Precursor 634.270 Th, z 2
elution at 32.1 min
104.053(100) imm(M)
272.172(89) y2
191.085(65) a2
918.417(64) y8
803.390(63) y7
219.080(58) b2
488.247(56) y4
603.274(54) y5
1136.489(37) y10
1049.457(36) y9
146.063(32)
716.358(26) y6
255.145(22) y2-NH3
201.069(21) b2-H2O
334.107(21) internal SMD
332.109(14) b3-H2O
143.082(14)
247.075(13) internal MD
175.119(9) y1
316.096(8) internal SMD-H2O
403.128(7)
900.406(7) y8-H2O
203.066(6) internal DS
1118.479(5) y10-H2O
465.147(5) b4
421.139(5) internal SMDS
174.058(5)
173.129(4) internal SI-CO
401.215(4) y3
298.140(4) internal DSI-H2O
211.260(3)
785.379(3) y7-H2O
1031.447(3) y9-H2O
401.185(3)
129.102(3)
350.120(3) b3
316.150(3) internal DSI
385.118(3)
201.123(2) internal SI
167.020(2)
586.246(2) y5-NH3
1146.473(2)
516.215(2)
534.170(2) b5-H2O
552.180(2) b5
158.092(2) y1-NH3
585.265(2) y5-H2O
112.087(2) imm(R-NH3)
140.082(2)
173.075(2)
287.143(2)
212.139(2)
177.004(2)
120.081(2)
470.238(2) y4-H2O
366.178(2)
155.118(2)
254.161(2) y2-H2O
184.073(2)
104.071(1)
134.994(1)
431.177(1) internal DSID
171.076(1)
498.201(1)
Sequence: MSMDSIDSEPR - very strong, 99%
Theoretical neutral mass: 1266.5220 Da; Backbone bonds with an ion: 10 of 10; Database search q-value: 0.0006; Precursor neutral mass: 1266.525 Da; Stretches of unproven order: none

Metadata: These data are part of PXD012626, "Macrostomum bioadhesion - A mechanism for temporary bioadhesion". The biological material was derived from Macrostomum lignano. Recorded for this sample: strain: DV1. Proteolysis: trypsin. Spectra were acquired by HCD fragmentation; the instrument was Q Exactive.